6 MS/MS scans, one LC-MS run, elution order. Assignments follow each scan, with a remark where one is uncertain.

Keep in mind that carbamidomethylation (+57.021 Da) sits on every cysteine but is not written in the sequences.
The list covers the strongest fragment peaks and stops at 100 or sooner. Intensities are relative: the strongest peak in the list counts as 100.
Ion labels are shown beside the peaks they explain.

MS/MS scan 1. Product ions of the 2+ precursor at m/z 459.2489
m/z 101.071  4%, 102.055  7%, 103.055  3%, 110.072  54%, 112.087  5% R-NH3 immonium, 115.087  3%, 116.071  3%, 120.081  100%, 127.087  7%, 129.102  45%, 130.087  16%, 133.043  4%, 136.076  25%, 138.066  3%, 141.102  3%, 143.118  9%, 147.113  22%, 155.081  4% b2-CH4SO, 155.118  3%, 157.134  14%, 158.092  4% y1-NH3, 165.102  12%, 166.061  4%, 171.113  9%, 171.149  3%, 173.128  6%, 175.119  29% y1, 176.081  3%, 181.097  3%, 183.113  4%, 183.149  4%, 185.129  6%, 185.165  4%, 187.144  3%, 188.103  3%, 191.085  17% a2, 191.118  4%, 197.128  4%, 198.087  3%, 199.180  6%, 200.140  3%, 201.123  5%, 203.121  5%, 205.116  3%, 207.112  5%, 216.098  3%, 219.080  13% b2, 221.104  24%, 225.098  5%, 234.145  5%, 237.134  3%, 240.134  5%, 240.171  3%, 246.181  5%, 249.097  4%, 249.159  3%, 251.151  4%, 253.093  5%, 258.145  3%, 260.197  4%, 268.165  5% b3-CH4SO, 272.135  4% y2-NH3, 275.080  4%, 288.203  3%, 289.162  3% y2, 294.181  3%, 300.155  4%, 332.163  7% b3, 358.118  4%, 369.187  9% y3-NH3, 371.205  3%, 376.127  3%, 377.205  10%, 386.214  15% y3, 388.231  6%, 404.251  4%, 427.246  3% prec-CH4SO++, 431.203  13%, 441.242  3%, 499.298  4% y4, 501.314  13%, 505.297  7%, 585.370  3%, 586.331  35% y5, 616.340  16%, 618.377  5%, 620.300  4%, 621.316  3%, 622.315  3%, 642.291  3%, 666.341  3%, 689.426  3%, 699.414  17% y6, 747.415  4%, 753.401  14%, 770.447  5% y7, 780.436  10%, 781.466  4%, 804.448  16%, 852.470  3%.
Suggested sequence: M[Oxidation]AISIPNR
Match confidence: very high, 99%
Alternatives: n/a
PTMs: oxidation on M1
Monoisotopic mass: 916.4800 Da
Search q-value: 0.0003
Residues the ladder does not order: none
Likely also present: FCNTVHDIVNR, charge 3, m/z 458.89; its peaks: y3 388.23, y4 501.31, y5 616.34, y6 753.40, y7 852.47

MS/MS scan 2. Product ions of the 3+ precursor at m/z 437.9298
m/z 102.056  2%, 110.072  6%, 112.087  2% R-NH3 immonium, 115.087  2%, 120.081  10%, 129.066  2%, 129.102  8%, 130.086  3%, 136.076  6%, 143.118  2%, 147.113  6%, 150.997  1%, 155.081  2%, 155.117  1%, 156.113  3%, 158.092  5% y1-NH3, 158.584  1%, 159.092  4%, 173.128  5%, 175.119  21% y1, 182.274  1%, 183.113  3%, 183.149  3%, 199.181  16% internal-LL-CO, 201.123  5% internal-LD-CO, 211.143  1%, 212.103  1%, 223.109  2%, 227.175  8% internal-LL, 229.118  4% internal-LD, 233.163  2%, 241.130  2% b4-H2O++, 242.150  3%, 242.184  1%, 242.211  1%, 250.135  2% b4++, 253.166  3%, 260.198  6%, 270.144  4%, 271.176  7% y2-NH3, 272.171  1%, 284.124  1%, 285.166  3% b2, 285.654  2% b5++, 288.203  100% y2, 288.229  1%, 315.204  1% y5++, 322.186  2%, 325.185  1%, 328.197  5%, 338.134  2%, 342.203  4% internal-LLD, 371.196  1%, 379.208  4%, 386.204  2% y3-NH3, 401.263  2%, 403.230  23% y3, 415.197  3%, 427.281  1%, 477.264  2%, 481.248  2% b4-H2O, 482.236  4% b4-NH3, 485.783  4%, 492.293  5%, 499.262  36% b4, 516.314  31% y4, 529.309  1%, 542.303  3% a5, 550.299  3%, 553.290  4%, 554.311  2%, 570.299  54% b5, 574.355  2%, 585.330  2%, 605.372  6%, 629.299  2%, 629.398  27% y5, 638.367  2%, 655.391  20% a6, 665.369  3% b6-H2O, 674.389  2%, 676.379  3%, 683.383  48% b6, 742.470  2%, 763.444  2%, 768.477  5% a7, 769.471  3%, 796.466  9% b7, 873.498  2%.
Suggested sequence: QRVDALLLDLR
Match confidence: very high, 99%
Alternatives: n/a
PTMs: none
Monoisotopic mass: 1310.7670 Da
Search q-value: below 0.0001
Residues the ladder does not order: Q1-R2, V3-D4

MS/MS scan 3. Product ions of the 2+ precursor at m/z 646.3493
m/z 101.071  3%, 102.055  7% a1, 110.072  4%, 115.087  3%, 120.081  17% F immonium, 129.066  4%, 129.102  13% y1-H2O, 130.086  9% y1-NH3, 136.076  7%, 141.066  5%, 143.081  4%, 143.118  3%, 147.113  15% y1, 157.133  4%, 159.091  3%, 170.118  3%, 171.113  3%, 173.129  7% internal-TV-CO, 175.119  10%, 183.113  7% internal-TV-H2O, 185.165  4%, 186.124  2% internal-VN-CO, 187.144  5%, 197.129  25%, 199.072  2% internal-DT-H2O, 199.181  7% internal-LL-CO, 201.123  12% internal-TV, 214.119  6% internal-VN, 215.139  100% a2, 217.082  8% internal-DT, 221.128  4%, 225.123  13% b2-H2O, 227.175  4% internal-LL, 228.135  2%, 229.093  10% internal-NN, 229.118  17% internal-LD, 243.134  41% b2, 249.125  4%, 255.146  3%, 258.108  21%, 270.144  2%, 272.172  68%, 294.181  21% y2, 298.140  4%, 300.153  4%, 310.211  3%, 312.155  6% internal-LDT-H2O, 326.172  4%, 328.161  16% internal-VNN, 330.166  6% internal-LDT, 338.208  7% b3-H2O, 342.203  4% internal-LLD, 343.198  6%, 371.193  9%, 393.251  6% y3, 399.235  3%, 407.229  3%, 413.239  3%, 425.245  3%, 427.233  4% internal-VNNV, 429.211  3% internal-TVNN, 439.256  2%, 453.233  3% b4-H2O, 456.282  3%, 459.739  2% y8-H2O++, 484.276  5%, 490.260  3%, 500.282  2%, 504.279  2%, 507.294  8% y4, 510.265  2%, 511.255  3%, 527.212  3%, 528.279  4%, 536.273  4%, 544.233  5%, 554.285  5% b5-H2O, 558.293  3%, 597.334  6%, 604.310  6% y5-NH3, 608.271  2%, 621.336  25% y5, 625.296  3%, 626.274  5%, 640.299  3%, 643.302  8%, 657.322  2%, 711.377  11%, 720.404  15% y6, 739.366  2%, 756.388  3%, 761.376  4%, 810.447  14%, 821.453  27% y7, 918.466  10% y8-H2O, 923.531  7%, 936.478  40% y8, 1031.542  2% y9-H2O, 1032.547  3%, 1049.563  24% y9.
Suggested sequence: ELLDTVNNVFK
Match confidence: very high, 99%
Alternatives: n/a
PTMs: none
Monoisotopic mass: 1290.6820 Da
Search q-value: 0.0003
Residues the ladder does not order: E1-L2

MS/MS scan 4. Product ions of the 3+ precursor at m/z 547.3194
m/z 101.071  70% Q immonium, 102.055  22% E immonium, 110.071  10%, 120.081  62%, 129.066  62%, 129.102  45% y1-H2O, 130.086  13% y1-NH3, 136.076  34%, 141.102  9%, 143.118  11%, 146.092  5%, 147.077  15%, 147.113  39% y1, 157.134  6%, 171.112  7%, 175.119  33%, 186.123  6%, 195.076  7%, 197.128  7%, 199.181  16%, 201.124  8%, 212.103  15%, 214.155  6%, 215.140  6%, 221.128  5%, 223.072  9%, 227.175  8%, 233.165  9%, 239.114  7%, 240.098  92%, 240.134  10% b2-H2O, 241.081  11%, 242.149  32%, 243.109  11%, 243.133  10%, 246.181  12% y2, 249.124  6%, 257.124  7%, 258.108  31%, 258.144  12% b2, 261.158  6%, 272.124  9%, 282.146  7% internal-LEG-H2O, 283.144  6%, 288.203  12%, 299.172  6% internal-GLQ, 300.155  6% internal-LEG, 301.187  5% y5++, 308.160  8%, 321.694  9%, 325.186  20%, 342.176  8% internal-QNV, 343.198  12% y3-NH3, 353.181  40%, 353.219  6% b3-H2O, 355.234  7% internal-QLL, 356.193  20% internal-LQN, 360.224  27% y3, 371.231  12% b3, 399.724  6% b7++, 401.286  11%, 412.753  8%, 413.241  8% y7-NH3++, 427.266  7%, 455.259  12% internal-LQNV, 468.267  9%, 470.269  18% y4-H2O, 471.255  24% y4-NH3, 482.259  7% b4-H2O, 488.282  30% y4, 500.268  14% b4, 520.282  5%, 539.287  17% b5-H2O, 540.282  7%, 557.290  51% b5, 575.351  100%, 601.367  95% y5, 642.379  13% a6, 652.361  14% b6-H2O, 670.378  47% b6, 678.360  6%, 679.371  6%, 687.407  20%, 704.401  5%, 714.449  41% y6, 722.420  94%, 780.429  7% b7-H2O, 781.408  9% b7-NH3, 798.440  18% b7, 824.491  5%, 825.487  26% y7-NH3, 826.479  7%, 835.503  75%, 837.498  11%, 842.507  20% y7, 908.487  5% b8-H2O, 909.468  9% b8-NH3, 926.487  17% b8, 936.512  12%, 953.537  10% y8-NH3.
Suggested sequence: KELEGLQQLLQNVK
Match confidence: very high, 99%
Alternatives: n/a
PTMs: none
Monoisotopic mass: 1638.9305 Da
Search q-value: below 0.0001
Residues the ladder does not order: K1-E2

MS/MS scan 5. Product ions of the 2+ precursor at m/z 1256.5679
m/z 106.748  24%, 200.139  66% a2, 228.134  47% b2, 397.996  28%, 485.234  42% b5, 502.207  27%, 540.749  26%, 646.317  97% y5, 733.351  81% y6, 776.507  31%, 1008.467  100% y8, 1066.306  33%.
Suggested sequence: NIADAWSSSEQESVFQSPESWK
Match confidence: low, 60%
Alternatives: n/a

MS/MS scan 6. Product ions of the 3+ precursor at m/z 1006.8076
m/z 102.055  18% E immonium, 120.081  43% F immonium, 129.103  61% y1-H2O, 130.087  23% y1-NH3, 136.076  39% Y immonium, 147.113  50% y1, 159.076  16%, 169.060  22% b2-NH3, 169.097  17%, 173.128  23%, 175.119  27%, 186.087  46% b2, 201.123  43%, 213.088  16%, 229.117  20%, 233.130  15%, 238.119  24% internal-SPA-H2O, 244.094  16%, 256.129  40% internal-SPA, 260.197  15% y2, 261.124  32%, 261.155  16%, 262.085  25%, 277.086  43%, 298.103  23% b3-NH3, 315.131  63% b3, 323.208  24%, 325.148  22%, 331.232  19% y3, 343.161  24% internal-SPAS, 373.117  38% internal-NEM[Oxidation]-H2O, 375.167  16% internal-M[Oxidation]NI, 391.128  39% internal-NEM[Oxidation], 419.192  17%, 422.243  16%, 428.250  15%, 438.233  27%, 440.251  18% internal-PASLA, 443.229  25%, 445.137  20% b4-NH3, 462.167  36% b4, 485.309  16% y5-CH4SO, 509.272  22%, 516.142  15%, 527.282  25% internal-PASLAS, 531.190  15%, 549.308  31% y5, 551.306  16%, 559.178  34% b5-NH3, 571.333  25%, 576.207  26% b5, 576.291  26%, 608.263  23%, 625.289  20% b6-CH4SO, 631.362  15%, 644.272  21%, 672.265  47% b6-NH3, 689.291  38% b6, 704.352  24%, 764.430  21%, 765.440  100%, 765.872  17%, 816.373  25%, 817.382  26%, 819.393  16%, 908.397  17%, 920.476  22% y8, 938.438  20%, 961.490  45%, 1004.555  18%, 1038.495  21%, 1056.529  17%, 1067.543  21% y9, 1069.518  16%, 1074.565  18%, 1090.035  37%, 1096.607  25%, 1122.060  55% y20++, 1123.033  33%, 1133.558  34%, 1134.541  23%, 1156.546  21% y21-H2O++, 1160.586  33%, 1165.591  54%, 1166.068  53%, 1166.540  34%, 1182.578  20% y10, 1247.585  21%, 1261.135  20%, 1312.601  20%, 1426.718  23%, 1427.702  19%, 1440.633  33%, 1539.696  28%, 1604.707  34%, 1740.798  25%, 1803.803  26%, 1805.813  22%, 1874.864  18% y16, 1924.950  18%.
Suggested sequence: ANEM[Oxidation]NISPASLASLYEEDFKQDM[Oxidation]AALK
Match confidence: very high, 99%
Alternatives: n/a
PTMs: oxidation on M4 and oxidation on M23
Monoisotopic mass: 3017.3998 Da
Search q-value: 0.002
Residues the ladder does not order: A1-N2, P8-L11, A12-E17, K20-D22, M23-A24

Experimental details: Derived from Homo sapiens. Experimental condition: strain: VCaP; material: prostate cancer cell line. Digest: trypsin. Instrument: Q Exactive Plus; fragmentation: HCD.